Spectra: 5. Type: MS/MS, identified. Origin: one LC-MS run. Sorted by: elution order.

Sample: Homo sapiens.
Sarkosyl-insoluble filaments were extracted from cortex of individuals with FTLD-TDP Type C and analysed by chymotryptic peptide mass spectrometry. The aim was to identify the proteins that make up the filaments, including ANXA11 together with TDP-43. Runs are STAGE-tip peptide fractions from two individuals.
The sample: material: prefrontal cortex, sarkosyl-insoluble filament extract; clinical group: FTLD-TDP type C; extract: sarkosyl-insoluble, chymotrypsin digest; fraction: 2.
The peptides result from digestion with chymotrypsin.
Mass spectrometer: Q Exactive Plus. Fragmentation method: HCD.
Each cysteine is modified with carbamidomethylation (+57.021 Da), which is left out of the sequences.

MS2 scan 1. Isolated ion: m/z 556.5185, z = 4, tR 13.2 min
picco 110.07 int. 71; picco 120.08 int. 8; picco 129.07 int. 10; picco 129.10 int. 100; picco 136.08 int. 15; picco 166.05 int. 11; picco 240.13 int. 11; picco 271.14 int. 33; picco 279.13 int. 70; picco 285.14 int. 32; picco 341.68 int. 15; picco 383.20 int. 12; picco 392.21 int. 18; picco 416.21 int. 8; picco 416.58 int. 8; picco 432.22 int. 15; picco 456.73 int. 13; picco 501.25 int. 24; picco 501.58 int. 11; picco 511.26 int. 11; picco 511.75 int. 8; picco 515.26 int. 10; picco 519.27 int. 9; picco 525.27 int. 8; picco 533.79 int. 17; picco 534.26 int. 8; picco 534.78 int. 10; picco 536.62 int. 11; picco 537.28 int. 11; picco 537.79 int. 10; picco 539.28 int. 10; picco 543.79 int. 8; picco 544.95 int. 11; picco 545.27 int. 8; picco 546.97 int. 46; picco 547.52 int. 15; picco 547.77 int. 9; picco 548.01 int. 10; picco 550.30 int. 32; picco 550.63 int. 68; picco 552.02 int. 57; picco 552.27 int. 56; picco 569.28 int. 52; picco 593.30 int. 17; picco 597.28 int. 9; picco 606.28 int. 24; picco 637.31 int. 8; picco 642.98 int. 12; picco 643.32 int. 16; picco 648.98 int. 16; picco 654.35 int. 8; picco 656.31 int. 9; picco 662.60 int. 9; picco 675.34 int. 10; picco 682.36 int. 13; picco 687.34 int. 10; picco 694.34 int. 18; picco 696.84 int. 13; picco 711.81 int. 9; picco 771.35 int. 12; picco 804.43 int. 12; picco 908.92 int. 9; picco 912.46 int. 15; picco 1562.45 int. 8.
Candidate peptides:
1. SRSTHLTEHQNTHTGEKPY, near certain
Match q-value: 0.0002
Order not shown by the fragments: S1-T4, Q10-T12, G15-E16, P18-Y19
Peak annotations:
picco 110.07 int. 71 H immonium; picco 120.08 int. 8 none; picco 129.07 int. 10 none; picco 129.10 int. 100 none; picco 136.08 int. 15 Y immonium; picco 166.05 int. 11 none; picco 240.13 int. 11 none; picco 271.14 int. 33 none; picco 279.13 int. 70 y2; picco 285.14 int. 32 b5 2+; picco 341.68 int. 15 b6 2+; picco 383.20 int. 12 b7-H2O 2+; picco 392.21 int. 18 b7 2+; picco 416.21 int. 8 y7 2+; picco 416.58 int. 8 none; picco 432.22 int. 15 b4; picco 456.73 int. 13 b8 2+; picco 501.25 int. 24 none; picco 501.58 int. 11 none; picco 511.26 int. 11 none; picco 511.75 int. 8 none; picco 515.26 int. 10 none; picco 519.27 int. 9 none; picco 525.27 int. 8 b9 2+; picco 533.79 int. 17 none; picco 534.26 int. 8 none; picco 534.78 int. 10 none; picco 536.62 int. 11 none; picco 537.28 int. 11 none; picco 537.79 int. 10 none; picco 539.28 int. 10 none; picco 543.79 int. 8 none; picco 544.95 int. 11 none; picco 545.27 int. 8 none; picco 546.97 int. 46 none; picco 547.52 int. 15 none; picco 547.77 int. 9 none; picco 548.01 int. 10 none; picco 550.30 int. 32 none; picco 550.63 int. 68 none; picco 552.02 int. 57 parent-H2O 4+; picco 552.27 int. 56 y14 3+; picco 569.28 int. 52 b5; picco 593.30 int. 17 y5; picco 597.28 int. 9 none; picco 606.28 int. 24 b16 3+; picco 637.31 int. 8 b11-H2O 2+; picco 642.98 int. 12 none; picco 643.32 int. 16 none; picco 648.98 int. 16 b17 3+; picco 654.35 int. 8 none; picco 656.31 int. 9 y11 2+; picco 662.60 int. 9 none; picco 675.34 int. 10 none; picco 682.36 int. 13 b6; picco 687.34 int. 10 none; picco 694.34 int. 18 y6; picco 696.84 int. 13 b12 2+; picco 711.81 int. 9 y12-H2O 2+; picco 771.35 int. 12 y13 2+; picco 804.43 int. 12 none; picco 908.92 int. 9 b16 2+; picco 912.46 int. 15 b8; picco 1562.45 int. 8 none.

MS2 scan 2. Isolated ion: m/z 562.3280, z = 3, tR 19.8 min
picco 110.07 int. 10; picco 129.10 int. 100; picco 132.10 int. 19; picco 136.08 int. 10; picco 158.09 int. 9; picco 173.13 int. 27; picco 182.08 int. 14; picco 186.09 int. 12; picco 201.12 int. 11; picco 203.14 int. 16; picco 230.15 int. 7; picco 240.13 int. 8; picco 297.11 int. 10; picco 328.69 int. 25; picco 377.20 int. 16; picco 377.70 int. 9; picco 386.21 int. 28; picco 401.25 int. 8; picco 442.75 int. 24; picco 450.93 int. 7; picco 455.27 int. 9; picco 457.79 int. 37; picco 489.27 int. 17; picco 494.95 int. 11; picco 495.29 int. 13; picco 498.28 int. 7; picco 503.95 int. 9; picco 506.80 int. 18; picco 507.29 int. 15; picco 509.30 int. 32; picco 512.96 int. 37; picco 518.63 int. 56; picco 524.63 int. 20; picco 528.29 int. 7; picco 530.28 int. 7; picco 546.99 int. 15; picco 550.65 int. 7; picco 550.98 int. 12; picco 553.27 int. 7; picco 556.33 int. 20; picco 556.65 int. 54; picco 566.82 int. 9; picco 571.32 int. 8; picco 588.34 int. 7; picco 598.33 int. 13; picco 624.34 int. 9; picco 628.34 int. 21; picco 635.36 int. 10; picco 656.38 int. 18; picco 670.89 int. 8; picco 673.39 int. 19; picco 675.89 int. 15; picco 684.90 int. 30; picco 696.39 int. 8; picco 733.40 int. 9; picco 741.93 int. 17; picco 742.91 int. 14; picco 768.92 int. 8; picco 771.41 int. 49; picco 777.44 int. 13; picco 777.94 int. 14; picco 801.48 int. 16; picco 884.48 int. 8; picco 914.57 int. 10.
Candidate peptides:
1. RKENKDLKEKVNAL, near certain
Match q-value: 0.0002
Order not shown by the fragments: R1-N4
Peak annotations:
picco 110.07 int. 10 none; picco 129.10 int. 100 none; picco 132.10 int. 19 y1; picco 136.08 int. 10 none; picco 158.09 int. 9 internal NA-CO; picco 173.13 int. 27 none; picco 182.08 int. 14 none; picco 186.09 int. 12 internal NA; picco 201.12 int. 11 none; picco 203.14 int. 16 y2; picco 230.15 int. 7 none; picco 240.13 int. 8 none; picco 297.11 int. 10 none; picco 328.69 int. 25 b5 2+; picco 377.20 int. 16 b6-H2O 2+; picco 377.70 int. 9 b6-NH3 2+; picco 386.21 int. 28 b6 2+; picco 401.25 int. 8 y7 2+; picco 442.75 int. 24 b7 2+; picco 450.93 int. 7 none; picco 455.27 int. 9 none; picco 457.79 int. 37 y8 2+; picco 489.27 int. 17 none; picco 494.95 int. 11 none; picco 495.29 int. 13 none; picco 498.28 int. 7 b8-NH3 2+; picco 503.95 int. 9 none; picco 506.80 int. 18 b8 2+; picco 507.29 int. 15 none; picco 509.30 int. 32 none; picco 512.96 int. 37 none; picco 518.63 int. 56 none; picco 524.63 int. 20 none; picco 528.29 int. 7 b4; picco 530.28 int. 7 none; picco 546.99 int. 15 none; picco 550.65 int. 7 none; picco 550.98 int. 12 none; picco 553.27 int. 7 none; picco 556.33 int. 20 parent-H2O 3+; picco 556.65 int. 54 parent-NH3 3+; picco 566.82 int. 9 none; picco 571.32 int. 8 b9 2+; picco 588.34 int. 7 none; picco 598.33 int. 13 none; picco 624.34 int. 9 none; picco 628.34 int. 21 none; picco 635.36 int. 10 b10 2+; picco 656.38 int. 18 b5; picco 670.89 int. 8 none; picco 673.39 int. 19 y6; picco 675.89 int. 15 b11-H2O 2+; picco 684.90 int. 30 b11 2+; picco 696.39 int. 8 none; picco 733.40 int. 9 b12-NH3 2+; picco 741.93 int. 17 b12 2+; picco 742.91 int. 14 none; picco 768.92 int. 8 b13-NH3 2+; picco 771.41 int. 49 b6; picco 777.44 int. 13 b13 2+; picco 777.94 int. 14 b13 2+ isotope; picco 801.48 int. 16 y7; picco 884.48 int. 8 b7; picco 914.57 int. 10 y8.

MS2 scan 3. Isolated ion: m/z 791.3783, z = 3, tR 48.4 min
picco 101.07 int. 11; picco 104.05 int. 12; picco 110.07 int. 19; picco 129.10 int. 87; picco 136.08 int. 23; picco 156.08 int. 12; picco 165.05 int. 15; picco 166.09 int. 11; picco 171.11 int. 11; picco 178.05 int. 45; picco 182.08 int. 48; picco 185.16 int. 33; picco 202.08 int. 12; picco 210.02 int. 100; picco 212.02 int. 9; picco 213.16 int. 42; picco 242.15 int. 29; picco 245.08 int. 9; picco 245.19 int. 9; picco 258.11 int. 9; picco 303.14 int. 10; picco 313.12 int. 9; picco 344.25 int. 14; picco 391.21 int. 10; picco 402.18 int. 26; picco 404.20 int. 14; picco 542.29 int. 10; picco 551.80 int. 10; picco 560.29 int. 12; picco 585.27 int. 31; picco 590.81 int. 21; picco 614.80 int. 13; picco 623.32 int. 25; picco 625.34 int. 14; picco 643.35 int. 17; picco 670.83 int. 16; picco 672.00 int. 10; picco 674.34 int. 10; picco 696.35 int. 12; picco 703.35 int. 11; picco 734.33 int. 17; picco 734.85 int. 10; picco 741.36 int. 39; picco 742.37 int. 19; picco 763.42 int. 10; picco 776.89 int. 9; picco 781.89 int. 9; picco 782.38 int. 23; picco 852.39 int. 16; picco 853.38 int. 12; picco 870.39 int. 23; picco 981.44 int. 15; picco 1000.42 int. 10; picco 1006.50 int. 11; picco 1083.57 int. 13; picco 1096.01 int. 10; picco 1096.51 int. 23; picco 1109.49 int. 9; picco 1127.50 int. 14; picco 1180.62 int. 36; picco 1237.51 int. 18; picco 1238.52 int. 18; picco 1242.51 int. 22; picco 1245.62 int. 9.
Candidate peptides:
1. KMNKSNLNSLDEQEGVKSGMY, very likely
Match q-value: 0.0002
Order not shown by the fragments: K1-N6, L7-L10, E12-Q13, G15-V16, K17-G19
Peak annotations:
picco 101.07 int. 11 Q immonium; picco 104.05 int. 12 M immonium; picco 110.07 int. 19 none; picco 129.10 int. 87 none; picco 136.08 int. 23 Y immonium; picco 156.08 int. 12 none; picco 165.05 int. 15 none; picco 166.09 int. 11 none; picco 171.11 int. 11 none; picco 178.05 int. 45 none; picco 182.08 int. 48 y1; picco 185.16 int. 33 none; picco 202.08 int. 12 none; picco 210.02 int. 100 none; picco 212.02 int. 9 none; picco 213.16 int. 42 none; picco 242.15 int. 29 none; picco 245.08 int. 9 none; picco 245.19 int. 9 none; picco 258.11 int. 9 none; picco 303.14 int. 10 none; picco 313.12 int. 9 y2; picco 344.25 int. 14 none; picco 391.21 int. 10 none; picco 402.18 int. 26 none; picco 404.20 int. 14 internal KSGM; picco 542.29 int. 10 none; picco 551.80 int. 10 none; picco 560.29 int. 12 none; picco 585.27 int. 31 y5; picco 590.81 int. 21 none; picco 614.80 int. 13 b11-NH3 2+; picco 623.32 int. 25 b11 2+; picco 625.34 int. 14 none; picco 643.35 int. 17 none; picco 670.83 int. 16 none; picco 672.00 int. 10 none; picco 674.34 int. 10 none; picco 696.35 int. 12 none; picco 703.35 int. 11 b6; picco 734.33 int. 17 none; picco 734.85 int. 10 none; picco 741.36 int. 39 y7; picco 742.37 int. 19 none; picco 763.42 int. 10 none; picco 776.89 int. 9 none; picco 781.89 int. 9 none; picco 782.38 int. 23 none; picco 852.39 int. 16 y8-H2O; picco 853.38 int. 12 y8-NH3; picco 870.39 int. 23 y8; picco 981.44 int. 15 y9-NH3; picco 1000.42 int. 10 none; picco 1006.50 int. 11 none; picco 1083.57 int. 13 none; picco 1096.01 int. 10 b20 2+; picco 1096.51 int. 23 b20 2+ isotope; picco 1109.49 int. 9 y10-H2O; picco 1127.50 int. 14 y10; picco 1180.62 int. 36 none; picco 1237.51 int. 18 none; picco 1238.52 int. 18 none; picco 1242.51 int. 22 y11; picco 1245.62 int. 9 b11.

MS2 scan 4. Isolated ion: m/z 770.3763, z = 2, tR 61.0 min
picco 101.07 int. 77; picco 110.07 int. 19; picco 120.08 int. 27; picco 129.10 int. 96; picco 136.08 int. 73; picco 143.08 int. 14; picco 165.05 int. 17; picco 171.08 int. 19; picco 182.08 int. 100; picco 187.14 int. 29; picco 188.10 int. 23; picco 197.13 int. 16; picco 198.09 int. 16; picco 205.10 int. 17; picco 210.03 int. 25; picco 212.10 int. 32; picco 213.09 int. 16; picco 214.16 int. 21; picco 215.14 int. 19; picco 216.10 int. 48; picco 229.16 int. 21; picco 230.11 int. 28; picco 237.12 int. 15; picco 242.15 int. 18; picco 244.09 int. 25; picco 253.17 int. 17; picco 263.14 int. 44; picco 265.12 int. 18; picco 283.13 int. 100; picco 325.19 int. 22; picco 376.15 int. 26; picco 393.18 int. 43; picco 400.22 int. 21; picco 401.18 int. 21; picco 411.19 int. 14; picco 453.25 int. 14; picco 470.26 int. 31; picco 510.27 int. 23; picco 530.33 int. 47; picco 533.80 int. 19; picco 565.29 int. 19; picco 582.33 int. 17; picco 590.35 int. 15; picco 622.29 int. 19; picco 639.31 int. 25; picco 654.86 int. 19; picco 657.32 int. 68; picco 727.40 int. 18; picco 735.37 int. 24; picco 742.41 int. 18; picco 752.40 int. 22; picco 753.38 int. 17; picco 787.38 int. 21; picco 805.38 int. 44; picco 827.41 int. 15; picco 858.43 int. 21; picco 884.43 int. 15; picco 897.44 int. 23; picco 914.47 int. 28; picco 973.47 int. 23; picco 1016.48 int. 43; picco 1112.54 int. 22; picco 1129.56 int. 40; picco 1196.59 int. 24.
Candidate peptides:
1. NTQGFKEPNIQTY, near certain
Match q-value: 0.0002
Order not shown by the fragments: N1-T2, F5-E7, P8-N9
Peak annotations:
picco 101.07 int. 77 Q immonium; picco 110.07 int. 19 none; picco 120.08 int. 27 F immonium; picco 129.10 int. 96 none; picco 136.08 int. 73 Y immonium; picco 143.08 int. 14 none; picco 165.05 int. 17 none; picco 171.08 int. 19 none; picco 182.08 int. 100 y1; picco 187.14 int. 29 none; picco 188.10 int. 23 a2; picco 197.13 int. 16 none; picco 198.09 int. 16 b2-H2O; picco 205.10 int. 17 none; picco 210.03 int. 25 none; picco 212.10 int. 32 none; picco 213.09 int. 16 none; picco 214.16 int. 21 none; picco 215.14 int. 19 none; picco 216.10 int. 48 b2; picco 229.16 int. 21 none; picco 230.11 int. 28 none; picco 237.12 int. 15 none; picco 242.15 int. 18 none; picco 244.09 int. 25 none; picco 253.17 int. 17 none; picco 263.14 int. 44 none; picco 265.12 int. 18 y2-H2O; picco 283.13 int. 100 y2; picco 325.19 int. 22 internal PNI; picco 376.15 int. 26 none; picco 393.18 int. 43 y3-H2O; picco 400.22 int. 21 none; picco 401.18 int. 21 b4; picco 411.19 int. 14 y3; picco 453.25 int. 14 internal PNIQ; picco 470.26 int. 31 none; picco 510.27 int. 23 none; picco 530.33 int. 47 none; picco 533.80 int. 19 none; picco 565.29 int. 19 b10 2+; picco 582.33 int. 17 none; picco 590.35 int. 15 none; picco 622.29 int. 19 none; picco 639.31 int. 25 none; picco 654.86 int. 19 none; picco 657.32 int. 68 none; picco 727.40 int. 18 none; picco 735.37 int. 24 y6; picco 742.41 int. 18 none; picco 752.40 int. 22 none; picco 753.38 int. 17 none; picco 787.38 int. 21 b7-H2O; picco 805.38 int. 44 b7; picco 827.41 int. 15 none; picco 858.43 int. 21 none; picco 884.43 int. 15 b8-H2O; picco 897.44 int. 23 none; picco 914.47 int. 28 none; picco 973.47 int. 23 none; picco 1016.48 int. 43 b9; picco 1112.54 int. 22 b10-NH3; picco 1129.56 int. 40 b10; picco 1196.59 int. 24 y10.

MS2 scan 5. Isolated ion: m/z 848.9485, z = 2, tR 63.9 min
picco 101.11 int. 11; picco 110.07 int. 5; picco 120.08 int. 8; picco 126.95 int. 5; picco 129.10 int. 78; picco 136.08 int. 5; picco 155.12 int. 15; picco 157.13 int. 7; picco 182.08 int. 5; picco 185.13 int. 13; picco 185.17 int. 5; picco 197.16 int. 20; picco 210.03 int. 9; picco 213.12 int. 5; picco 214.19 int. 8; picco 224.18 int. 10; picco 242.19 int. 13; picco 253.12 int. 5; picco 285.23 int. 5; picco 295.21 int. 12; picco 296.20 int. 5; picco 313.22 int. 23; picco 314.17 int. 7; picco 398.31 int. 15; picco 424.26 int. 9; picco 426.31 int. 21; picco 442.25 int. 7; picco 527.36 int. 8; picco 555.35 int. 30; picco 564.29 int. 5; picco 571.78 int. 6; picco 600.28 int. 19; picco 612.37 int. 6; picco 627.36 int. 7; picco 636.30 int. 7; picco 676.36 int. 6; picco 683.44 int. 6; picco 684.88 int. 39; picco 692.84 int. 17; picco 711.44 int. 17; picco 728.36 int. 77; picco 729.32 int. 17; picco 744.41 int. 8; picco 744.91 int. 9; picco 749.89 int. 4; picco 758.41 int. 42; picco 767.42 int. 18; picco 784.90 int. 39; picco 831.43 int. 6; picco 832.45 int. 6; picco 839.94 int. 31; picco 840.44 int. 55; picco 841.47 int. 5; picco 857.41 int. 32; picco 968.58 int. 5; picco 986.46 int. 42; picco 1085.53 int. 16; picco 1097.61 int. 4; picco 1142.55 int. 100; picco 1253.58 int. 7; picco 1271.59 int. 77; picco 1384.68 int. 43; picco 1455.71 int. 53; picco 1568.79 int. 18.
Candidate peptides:
1. KLALEGVEKERDFY, near certain
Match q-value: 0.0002
Order not shown by the fragments: none
Peak annotations:
picco 101.11 int. 11 a1; picco 110.07 int. 5 none; picco 120.08 int. 8 F immonium; picco 126.95 int. 5 none; picco 129.10 int. 78 none; picco 136.08 int. 5 Y immonium; picco 155.12 int. 15 none; picco 157.13 int. 7 internal LA-CO; picco 182.08 int. 5 y1; picco 185.13 int. 13 internal LA; picco 185.17 int. 5 none; picco 197.16 int. 20 none; picco 210.03 int. 9 none; picco 213.12 int. 5 none; picco 214.19 int. 8 a2; picco 224.18 int. 10 b2-H2O; picco 242.19 int. 13 b2; picco 253.12 int. 5 none; picco 285.23 int. 5 a3; picco 295.21 int. 12 b3-H2O; picco 296.20 int. 5 b3-NH3; picco 313.22 int. 23 b3; picco 314.17 int. 7 internal ALE; picco 398.31 int. 15 a4; picco 424.26 int. 9 none; picco 426.31 int. 21 b4; picco 442.25 int. 7 none; picco 527.36 int. 8 a5; picco 555.35 int. 30 b5; picco 564.29 int. 5 none; picco 571.78 int. 6 y9 2+; picco 600.28 int. 19 y4; picco 612.37 int. 6 b6; picco 627.36 int. 7 b11 2+; picco 636.30 int. 7 y10 2+; picco 676.36 int. 6 b12-NH3 2+; picco 683.44 int. 6 a7; picco 684.88 int. 39 b12 2+; picco 692.84 int. 17 y11 2+; picco 711.44 int. 17 b7; picco 728.36 int. 77 y12 2+; picco 729.32 int. 17 y5; picco 744.41 int. 8 none; picco 744.91 int. 9 none; picco 749.89 int. 4 b13-NH3 2+; picco 758.41 int. 42 b13 2+; picco 767.42 int. 18 none; picco 784.90 int. 39 y13 2+; picco 831.43 int. 6 none; picco 832.45 int. 6 none; picco 839.94 int. 31 parent-H2O 2+; picco 840.44 int. 55 parent-NH3 2+; picco 841.47 int. 5 none; picco 857.41 int. 32 y6; picco 968.58 int. 5 b9; picco 986.46 int. 42 y7; picco 1085.53 int. 16 y8; picco 1097.61 int. 4 b10; picco 1142.55 int. 100 y9; picco 1253.58 int. 7 y10-H2O; picco 1271.59 int. 77 y10; picco 1384.68 int. 43 y11; picco 1455.71 int. 53 y12; picco 1568.79 int. 18 y13.